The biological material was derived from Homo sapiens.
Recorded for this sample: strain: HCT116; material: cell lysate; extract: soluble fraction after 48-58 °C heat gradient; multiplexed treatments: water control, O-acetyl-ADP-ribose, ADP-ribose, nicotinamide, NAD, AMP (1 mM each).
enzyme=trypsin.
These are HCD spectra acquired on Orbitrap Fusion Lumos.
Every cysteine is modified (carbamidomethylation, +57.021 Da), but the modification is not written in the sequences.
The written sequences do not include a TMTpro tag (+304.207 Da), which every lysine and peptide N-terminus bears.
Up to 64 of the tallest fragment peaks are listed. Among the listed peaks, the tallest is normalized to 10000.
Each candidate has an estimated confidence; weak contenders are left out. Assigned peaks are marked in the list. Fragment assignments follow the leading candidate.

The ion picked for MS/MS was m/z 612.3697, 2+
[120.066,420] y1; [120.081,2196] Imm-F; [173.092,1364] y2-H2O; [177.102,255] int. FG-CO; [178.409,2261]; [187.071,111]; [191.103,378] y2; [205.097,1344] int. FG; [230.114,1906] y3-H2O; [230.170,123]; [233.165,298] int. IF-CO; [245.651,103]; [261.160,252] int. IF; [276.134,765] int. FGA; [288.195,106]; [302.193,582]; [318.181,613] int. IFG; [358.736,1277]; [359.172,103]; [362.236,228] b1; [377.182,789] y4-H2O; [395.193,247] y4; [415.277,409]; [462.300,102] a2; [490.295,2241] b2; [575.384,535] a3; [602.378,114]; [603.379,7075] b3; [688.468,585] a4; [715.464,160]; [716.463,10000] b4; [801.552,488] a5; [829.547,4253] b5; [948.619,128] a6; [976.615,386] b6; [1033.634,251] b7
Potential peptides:
1. GQLLIFGAT, near certain
Mods: only the fixed ones
Chemical formula: C51[13C]7H95N11[15N]2O15
Calculated mass: 1222.7246 Da
Error: +0.2 ppm
Bonds covered: 8 of 8
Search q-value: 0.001
Organism: Homo sapiens
Measured neutral mass: 1222.725 Da
Termini: one end was not made by the enzyme
Stretches of unproven order: none